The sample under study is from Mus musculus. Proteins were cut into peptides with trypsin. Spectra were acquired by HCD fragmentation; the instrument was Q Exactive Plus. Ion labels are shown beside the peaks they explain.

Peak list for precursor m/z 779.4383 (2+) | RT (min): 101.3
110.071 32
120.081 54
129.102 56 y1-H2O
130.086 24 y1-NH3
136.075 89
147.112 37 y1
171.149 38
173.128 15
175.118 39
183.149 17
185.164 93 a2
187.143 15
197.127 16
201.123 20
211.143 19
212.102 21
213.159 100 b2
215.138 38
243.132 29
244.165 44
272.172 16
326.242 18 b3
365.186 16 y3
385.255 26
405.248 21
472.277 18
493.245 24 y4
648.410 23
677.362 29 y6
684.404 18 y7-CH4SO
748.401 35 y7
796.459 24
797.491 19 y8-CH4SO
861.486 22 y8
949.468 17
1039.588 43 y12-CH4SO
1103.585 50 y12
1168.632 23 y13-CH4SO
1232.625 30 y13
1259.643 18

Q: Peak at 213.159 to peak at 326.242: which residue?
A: The spacing comes out at 113.083. That corresponds to leucine or isoleucine (L/I), residue mass 113.084.

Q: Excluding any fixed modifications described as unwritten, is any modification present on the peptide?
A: Yes, the peptide is modified: oxidation on M15.

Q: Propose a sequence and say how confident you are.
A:
1) VIIEGGGALAALQAM[Oxidation]K (99%)

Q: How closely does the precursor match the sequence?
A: Calc. m/z 779.4371, error +1.6 ppm.

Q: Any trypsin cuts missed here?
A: No missed sites.

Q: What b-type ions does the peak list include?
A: b2 and b3.

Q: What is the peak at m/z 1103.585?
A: The peak at m/z 1103.585 belongs to y12, i.e. the last 12 residues (GGGALAALQAMK), charge 1+.